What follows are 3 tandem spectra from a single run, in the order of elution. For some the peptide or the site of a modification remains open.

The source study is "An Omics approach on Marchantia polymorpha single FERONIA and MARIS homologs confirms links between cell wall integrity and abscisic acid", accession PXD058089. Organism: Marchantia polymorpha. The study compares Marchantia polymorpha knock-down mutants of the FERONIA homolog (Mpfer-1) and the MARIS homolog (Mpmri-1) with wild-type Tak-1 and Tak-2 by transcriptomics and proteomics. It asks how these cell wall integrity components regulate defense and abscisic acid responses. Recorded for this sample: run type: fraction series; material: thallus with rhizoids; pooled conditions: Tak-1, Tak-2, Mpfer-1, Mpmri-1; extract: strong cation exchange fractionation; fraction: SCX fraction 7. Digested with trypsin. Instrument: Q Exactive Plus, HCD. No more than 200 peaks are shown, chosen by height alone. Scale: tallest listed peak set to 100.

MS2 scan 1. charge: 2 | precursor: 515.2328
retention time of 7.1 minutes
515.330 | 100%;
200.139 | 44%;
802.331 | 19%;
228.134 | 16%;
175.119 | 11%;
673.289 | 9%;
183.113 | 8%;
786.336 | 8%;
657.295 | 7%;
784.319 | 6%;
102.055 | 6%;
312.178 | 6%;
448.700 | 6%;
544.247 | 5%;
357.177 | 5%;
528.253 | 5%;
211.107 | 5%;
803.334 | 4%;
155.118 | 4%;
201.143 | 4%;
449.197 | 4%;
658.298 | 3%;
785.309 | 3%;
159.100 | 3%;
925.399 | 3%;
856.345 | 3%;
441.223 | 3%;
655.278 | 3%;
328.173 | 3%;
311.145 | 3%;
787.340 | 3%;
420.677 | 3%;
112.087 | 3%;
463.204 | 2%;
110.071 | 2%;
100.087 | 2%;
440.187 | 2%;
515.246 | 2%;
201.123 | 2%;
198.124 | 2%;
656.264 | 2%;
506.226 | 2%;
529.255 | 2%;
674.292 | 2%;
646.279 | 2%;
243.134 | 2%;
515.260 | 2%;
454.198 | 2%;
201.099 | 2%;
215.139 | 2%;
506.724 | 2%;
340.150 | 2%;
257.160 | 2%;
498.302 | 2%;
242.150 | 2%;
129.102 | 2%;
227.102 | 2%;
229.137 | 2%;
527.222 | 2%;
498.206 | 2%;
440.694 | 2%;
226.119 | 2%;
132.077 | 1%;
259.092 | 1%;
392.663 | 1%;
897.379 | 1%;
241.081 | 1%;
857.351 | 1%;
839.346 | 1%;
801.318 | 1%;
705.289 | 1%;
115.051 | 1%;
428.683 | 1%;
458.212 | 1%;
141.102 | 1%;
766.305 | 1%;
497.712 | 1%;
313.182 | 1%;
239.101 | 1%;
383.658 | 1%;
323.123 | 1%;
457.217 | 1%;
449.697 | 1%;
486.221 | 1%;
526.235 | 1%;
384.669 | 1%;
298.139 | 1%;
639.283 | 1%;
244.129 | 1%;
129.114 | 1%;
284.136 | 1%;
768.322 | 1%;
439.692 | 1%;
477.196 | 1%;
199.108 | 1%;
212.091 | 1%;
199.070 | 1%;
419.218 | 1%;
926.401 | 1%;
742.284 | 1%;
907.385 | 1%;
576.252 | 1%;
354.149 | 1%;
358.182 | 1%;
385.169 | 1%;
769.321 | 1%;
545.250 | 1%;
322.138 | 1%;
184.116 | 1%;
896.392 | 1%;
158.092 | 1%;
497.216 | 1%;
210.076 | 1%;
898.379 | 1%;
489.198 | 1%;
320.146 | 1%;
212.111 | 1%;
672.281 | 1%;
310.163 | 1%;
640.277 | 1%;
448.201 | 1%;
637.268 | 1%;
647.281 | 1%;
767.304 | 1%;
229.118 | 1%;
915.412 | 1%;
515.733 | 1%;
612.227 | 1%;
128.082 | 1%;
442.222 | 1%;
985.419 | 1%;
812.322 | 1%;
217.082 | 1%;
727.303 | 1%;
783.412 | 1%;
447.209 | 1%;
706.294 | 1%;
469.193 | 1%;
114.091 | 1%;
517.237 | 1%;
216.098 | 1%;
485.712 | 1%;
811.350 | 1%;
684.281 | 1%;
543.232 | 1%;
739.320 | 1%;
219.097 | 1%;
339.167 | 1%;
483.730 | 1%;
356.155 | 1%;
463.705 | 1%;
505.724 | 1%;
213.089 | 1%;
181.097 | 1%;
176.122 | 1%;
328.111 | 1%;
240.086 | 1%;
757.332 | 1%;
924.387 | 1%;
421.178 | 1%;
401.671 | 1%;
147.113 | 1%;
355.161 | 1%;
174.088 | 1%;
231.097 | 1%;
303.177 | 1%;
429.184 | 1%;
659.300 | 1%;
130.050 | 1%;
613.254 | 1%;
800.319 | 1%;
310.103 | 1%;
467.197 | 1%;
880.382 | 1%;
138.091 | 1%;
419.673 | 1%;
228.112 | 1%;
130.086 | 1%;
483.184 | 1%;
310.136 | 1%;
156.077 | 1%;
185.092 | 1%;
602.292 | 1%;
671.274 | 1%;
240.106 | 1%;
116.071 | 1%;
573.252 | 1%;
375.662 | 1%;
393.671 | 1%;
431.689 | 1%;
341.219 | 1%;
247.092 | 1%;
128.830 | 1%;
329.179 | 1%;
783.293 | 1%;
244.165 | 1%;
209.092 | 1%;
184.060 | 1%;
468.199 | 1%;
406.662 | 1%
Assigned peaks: 175.119 (y1 +R) | 328.173 (y2 +H[+15.9949]) | 457.217 (y3 +E) | 544.247 (y4 +S) | 673.289 (y5 +E) | 802.331 (y6 +E) | 401.671 (y6++) | 915.412 (y7 +L) | 458.212 (y7++) | 228.134 (b2 +NL) | 357.177 (b3 +E) | 486.221 (b4 +E) | 573.252 (b5 +S) | 158.092 (y1-NH3) | 310.163 (y2-H2O) | 311.145 (y2-NH3) | 440.187 (y3-NH3) | 526.235 (y4-H2O) | 527.222 (y4-NH3) | 655.278 (y5-H2O) | 656.264 (y5-NH3) | 784.319 (y6-H2O) | 785.309 (y6-NH3) | 392.663 (y6-H2O++) | 211.107 (b2-NH3) | 339.167 (b3-H2O) | 340.150 (b3-NH3) | 469.193 (b4-NH3) | 684.281 (b6-H2O) | 200.139 (a2) | 506.226 (prec-H2O++) | 199.070 (internal-ES-H2O) | 215.139 (internal-LE-CO) | 217.082 (internal-ES) | 231.097 (internal-EE-CO) | 241.081 (internal-EE-H2O) | 243.134 (internal-LE) | 259.092 (internal-EE) | 102.055 (imm. E) | 110.071 (imm. H) | 112.087 (imm. R-NH3) | 129.114 (imm. R) | 176.122 (y1 M+1) | 201.143 (a2 M+1) | 212.111 (b2-NH3 M+1) | 229.137 (b2 M+1) | 329.179 (y2 M+1) | 358.182 (b3 M+1) | 506.724 (prec-H2O++ M+1) | 545.250 (y4 M+1) | 674.292 (y5 M+1) | 803.334 (y6 M+1)
Best candidate: NLEESEH[+15.9949]R
Confidence: 0.75

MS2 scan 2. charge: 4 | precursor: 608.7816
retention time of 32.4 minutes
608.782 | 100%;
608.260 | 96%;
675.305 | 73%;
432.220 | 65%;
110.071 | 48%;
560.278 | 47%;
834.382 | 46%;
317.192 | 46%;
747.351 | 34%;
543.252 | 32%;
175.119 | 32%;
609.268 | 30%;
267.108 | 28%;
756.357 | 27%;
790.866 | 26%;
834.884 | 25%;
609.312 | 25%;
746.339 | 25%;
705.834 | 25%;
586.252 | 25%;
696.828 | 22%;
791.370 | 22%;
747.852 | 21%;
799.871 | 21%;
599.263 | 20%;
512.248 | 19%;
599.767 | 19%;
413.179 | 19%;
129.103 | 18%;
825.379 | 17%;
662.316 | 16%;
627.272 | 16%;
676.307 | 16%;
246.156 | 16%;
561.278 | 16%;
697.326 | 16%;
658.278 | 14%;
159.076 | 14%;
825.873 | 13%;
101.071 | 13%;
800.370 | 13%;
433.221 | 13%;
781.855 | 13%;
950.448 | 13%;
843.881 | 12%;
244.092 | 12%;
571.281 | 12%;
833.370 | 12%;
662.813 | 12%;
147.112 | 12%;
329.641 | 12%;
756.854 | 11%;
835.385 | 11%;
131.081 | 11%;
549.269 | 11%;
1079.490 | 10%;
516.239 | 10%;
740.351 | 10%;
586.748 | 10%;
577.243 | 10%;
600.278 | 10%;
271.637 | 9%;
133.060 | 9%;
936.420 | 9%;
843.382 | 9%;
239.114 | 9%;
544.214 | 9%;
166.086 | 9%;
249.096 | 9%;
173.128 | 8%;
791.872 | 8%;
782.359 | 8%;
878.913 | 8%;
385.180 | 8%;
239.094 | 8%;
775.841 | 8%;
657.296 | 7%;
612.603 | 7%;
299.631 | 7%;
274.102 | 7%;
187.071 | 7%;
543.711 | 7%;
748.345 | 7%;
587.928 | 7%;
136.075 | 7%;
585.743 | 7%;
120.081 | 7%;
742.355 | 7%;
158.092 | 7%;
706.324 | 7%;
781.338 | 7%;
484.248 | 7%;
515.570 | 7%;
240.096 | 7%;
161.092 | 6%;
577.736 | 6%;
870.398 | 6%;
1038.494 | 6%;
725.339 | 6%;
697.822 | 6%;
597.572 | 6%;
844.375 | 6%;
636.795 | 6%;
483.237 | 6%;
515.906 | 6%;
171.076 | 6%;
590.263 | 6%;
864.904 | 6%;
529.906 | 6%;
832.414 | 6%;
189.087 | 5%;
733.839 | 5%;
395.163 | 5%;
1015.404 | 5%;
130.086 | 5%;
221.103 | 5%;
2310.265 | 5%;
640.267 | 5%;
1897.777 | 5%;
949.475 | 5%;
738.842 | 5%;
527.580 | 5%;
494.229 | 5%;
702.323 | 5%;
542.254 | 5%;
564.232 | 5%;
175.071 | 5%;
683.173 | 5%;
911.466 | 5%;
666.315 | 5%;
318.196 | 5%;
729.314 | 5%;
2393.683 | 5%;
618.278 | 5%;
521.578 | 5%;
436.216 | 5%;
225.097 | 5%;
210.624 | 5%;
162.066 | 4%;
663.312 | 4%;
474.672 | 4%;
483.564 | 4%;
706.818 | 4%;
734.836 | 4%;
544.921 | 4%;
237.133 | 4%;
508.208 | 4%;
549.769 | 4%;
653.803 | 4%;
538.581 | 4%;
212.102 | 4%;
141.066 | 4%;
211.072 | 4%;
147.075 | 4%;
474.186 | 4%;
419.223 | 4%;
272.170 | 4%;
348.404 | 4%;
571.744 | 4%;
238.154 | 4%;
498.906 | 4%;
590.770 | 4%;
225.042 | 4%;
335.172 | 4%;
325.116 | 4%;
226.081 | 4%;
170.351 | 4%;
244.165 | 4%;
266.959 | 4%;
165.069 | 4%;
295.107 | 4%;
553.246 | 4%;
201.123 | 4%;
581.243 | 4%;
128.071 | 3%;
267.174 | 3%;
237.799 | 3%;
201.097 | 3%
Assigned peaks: 175.119 (y1 +R) | 246.156 (y2 +A) | 317.192 (y3 +A) | 432.220 (y4 +D) | 560.278 (y5 +Q) | 675.305 (y6 +D) | 746.339 (y7 +A) | 833.370 (y8 +S) | 189.087 (b2 +TS) | 413.179 (b4 +SH) | 512.248 (b5 +V) | 627.272 (b6 +D) | 740.351 (b7 +L) | 549.269 (b10++ +NSR) | 662.316 (b12++ +PE) | 705.834 (b13++ +S) | 756.357 (b14++ +T) | 799.871 (b15++ +S) | 843.382 (b16++ +S) | 878.913 (b17++ +A) | 936.420 (b18++ +D) | 158.092 (y1-NH3) | 543.252 (y5-NH3) | 271.637 (y5-H2O++) | 657.296 (y6-H2O) | 658.278 (y6-NH3) | 329.641 (y6-NH3++) | 171.076 (b2-H2O) | 395.163 (b4-H2O) | 653.803 (b12-NH3++) | 696.828 (b13-H2O++) | 747.351 (b14-H2O++) | 790.866 (b15-H2O++) | 834.382 (b16-H2O++) | 870.398 (b17-NH3++) | 161.092 (a2) | 385.180 (a4) | 484.248 (a5) | 131.081 (internal-SA-CO) | 141.066 (internal-SA-H2O) | 147.075 (internal-SS-CO) | 159.076 (internal-SA) | 175.071 (internal-SS) | 187.071 (internal-AD) | 225.097 (internal-SH) | 237.133 (internal-HV) | 244.092 (internal-DQ) | 274.102 (internal-SAD) | 101.071 (imm. Q) | 110.071 (imm. H) | 318.196 (y3 M+1) | 433.221 (y4 M+1) | 549.769 (b10++ M+1) | 561.278 (y5 M+1) | 662.813 (b12++ M+1) | 663.312 (b12++ M+2) | 676.307 (y6 M+1) | 697.326 (b13-H2O++ M+1) | 697.822 (b13-H2O++ M+2) | 747.852 (b14-H2O++ M+1) | 756.854 (b14++ M+1) | 791.370 (b15-H2O++ M+1) | 791.872 (b15-H2O++ M+2) | 800.370 (b15++ M+1) | 834.884 (b16-H2O++ M+1) | 835.385 (b16-H2O++ M+2) | 843.881 (b16++ M+1) | 844.375 (b16++ M+2)
Best candidate: TSSHVDLNSRPESTSSADQDAAR at M+1
Confidence: 0.99
Share of listed intensity explained: 54%; Backbone bonds with an ion: 17 of 22; Protein: Uncharacterized protein (AXG93_1433s1410, A0A176WAA9); Taxon: Marchantia polymorpha

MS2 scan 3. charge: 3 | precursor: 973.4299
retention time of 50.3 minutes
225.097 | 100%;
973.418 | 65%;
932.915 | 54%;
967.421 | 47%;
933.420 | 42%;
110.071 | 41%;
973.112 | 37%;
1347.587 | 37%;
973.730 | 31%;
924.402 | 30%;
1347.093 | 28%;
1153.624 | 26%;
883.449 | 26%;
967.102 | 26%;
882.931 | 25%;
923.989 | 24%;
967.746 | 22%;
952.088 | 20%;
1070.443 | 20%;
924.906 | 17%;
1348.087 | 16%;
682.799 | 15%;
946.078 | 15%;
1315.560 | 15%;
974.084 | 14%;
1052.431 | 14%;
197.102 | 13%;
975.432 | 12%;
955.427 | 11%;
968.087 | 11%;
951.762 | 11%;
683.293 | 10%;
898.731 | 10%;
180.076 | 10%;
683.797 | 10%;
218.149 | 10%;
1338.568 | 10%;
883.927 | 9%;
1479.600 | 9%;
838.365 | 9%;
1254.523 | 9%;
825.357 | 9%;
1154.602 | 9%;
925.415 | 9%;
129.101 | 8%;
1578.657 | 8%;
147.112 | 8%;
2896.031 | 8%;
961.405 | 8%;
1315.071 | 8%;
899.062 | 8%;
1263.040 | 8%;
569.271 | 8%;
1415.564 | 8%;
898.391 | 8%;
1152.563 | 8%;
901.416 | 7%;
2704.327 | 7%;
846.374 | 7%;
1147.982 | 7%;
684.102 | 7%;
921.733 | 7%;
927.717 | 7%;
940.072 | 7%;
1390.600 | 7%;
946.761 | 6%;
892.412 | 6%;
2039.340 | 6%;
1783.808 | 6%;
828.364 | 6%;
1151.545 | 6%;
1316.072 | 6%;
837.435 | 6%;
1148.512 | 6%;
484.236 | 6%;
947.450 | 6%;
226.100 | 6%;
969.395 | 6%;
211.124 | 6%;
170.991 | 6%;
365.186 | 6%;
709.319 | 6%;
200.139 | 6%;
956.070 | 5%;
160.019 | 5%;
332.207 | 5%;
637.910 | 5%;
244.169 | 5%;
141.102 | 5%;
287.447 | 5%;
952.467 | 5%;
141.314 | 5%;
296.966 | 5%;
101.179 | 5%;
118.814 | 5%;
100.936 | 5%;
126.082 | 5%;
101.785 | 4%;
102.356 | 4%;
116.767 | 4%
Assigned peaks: 147.112 (y1 +K) | 218.149 (y2 +A) | 365.186 (y3 +M[+15.9949]) | 569.271 (y5 +GF) | 955.427 (y8 +QEE) | 682.799 (y12++) | 1479.600 (y13 +D) | 1578.657 (y14 +V) | 825.357 (y15++ +A) | 924.402 (y17++ +PT) | 1147.982 (y21++) | 1263.040 (y23++ +ET) | 1347.093 (y25++ +PA) | 898.391 (y25+++) | 1390.600 (y26++ +S) | 225.097 (b2 +HS) | 838.365 (b8) | 969.395 (b9 +M) | 1070.443 (b10 +T) | 129.101 (y1-H2O) | 200.139 (y2-H2O) | 1783.808 (y17-CH4SO) | 892.412 (y17-CH4SO++) | 1254.523 (y23-NH3++) | 1338.568 (y25-NH3++) | 1052.431 (b10-H2O) | 197.102 (a2) | 951.762 (prec-CH4SO+++) | 967.102 (prec-H2O+++) | 967.421 (prec-NH3+++) | 484.236 (internal-PTAVD) | 110.071 (imm. H) | 226.100 (b2 M+1) | 898.731 (y25+++ M+1) | 899.062 (y25+++ M+2) | 924.906 (y17++ M+1) | 925.415 (y17++ M+2) | 1347.587 (y25++ M+1) | 1348.087 (y25++ M+2)
Best candidate: HSPAETTNMTPTAVDGNTHQEEGFM[+15.9949]AK at M+1
Confidence: 0.99
Share of listed intensity explained: 46%; Backbone bonds with an ion: 16 of 26